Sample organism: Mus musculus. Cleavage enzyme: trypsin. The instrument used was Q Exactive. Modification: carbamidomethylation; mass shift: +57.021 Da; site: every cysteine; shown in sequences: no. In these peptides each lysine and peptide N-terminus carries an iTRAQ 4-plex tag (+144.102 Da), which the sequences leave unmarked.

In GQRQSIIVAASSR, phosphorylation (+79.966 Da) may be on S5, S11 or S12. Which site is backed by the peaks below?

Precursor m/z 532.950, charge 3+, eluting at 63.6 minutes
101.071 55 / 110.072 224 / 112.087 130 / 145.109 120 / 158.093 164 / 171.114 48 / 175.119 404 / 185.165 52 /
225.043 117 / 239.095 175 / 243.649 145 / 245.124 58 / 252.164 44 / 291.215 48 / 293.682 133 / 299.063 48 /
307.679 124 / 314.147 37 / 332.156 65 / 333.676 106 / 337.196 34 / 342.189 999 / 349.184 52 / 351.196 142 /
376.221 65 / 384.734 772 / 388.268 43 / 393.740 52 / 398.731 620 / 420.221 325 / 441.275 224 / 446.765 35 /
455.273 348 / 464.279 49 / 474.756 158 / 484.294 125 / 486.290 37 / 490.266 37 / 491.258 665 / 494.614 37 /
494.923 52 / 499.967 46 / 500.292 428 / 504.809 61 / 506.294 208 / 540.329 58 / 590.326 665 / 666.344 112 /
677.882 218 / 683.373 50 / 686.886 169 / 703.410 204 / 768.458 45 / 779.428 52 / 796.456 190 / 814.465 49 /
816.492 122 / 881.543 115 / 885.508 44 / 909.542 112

A modification at S5 accounts for y4 at 420.221, y5 at 491.258 and y6 at 590.326, whereas one at S11 does not. A modification at S5 accounts for y4 at 420.221, y5 at 491.258 and y6 at 590.326, whereas one at S12 does not. The site of modification is S5; the peptide is GQRQS(ph)IIVAASSR.

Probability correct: 0.99
Fragment ions: 342.189 (b5-H3PO4++), 491.258 (y5), 590.326 (y6), 398.731 (b6-H3PO4++), 500.292 (prec-H3PO4+++), 175.119 (y1), 455.273 (b7-H3PO4++), 420.221 (y4), 703.410 (y7), 796.456 (b6-H3PO4), 158.093 (y1-NH3), 243.649 (b3++), 112.087 (immonium R-NH3), 307.679 (b4++), 816.492 (y8), 145.109 (intact tag), 909.542 (b7-H3PO4), 332.156 (y3-NH3), 504.809 (b8-H3PO4++), 245.124 (y2-NH3), 540.329 (b9-H3PO4++), 101.071 (immonium Q), 349.184 (y3), 683.373 (b5-H3PO4), 171.114 (int VA), 885.508 (y9-H3PO4), 486.290 (b3)